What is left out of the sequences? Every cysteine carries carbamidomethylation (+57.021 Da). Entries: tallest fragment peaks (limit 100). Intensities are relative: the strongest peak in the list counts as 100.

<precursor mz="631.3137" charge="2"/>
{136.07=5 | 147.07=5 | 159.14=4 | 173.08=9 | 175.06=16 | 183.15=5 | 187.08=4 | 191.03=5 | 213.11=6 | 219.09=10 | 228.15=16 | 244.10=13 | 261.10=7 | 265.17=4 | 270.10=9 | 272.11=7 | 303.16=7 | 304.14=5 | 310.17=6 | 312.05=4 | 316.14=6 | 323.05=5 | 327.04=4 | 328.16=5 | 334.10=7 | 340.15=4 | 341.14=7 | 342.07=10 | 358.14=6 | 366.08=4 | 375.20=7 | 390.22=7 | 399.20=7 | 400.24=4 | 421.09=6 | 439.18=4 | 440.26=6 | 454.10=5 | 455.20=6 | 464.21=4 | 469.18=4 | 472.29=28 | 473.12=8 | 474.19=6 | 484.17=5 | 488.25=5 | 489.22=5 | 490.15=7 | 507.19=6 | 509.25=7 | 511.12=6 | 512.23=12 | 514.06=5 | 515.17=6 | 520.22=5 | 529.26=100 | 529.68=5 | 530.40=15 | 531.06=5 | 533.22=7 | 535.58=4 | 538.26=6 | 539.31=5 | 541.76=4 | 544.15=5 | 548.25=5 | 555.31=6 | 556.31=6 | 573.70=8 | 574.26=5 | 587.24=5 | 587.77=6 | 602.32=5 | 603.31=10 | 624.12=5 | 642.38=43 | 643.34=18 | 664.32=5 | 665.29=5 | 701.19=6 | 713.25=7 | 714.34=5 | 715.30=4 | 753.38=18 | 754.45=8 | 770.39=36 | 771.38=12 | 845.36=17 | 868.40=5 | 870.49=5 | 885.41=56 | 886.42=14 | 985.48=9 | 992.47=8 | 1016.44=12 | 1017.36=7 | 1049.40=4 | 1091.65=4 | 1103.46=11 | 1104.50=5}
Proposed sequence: ASSMDQIGPLSR (prob. 99%)
Mods: none | Elemental formula: C51H88N16O19S | Theoretical neutral mass: 1260.6132 Da | Mass error: -0.3 ppm | Matched intensity: 51% | Backbone bonds with an ion: 9 of 11 | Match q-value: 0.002 | Stretches of unproven order: A1-S2, L10-S11
Ion assignments:
* 159.14 = b2
* 175.06 = y1
* 228.15 = b3-H2O
* 244.10 = y2-H2O
* 358.14 = y3-NH3
* 375.20 = y3
* 455.20 = y4-NH3
* 464.21 = a5
* 472.29 = y4
* 473.12 = y4 isotope
* 512.23 = y5-NH3
* 529.26 = y5
* 642.38 = y6
* 643.34 = y6 isotope
* 753.38 = y7-NH3
* 754.45 = y7-NH3 isotope
* 770.39 = y7
* 771.38 = y7 isotope
* 868.40 = y8-NH3
* 885.41 = y8
* 886.42 = y8 isotope
* 1016.44 = y9
* 1017.36 = y9 isotope
* 1103.46 = y10
* 1104.50 = y10 isotope

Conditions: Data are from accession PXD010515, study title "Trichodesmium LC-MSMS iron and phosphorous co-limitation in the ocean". The sample derives from Trichodesmium erythraeum IMS101. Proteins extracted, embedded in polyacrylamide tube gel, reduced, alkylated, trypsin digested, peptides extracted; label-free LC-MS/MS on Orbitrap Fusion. Sample details: strain: IMS101. Proteins were digested with trypsin. For these measurements the instrument was Orbitrap Fusion. The fragment scans are low resolution (about ±0.5 m/z).